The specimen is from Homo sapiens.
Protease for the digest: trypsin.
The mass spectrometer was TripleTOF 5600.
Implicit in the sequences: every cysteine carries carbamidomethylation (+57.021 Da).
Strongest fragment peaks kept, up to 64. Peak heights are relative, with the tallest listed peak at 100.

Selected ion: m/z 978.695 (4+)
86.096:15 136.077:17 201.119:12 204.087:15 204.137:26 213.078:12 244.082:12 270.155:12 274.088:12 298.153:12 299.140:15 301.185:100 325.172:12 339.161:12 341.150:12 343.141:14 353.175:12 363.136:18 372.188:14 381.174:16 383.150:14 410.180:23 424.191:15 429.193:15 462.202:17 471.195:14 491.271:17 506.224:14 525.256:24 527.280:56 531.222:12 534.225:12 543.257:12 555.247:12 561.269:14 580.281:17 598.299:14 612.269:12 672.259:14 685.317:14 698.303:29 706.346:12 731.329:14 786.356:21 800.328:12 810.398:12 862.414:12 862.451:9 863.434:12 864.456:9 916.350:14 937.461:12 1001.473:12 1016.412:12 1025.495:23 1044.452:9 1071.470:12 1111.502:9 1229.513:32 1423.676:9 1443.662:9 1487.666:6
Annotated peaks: 204.137 [y2] | 301.185 [y3] | 527.280 [y5] | 862.414 [y8] | 1025.495 [y9] | 685.317 [y18+++] | 462.202 [b4] | 561.269 [b5] | 343.141 [b3-H2O] | 543.257 [b5-H2O] | 731.329 [b7-H2O] | 1071.470 [b11-H2O] | 1111.502 [b21-NH3++] | 381.174 [PEPG internal] | 555.247 [DIYY internal] | 86.096 [L/I immonium] | 136.077 [Y immonium]
Best hit: VTCTVSTPDGAELDVDVVENHDGTFDIYYTAPEPGK
Reliability: low
Other contenders: n/a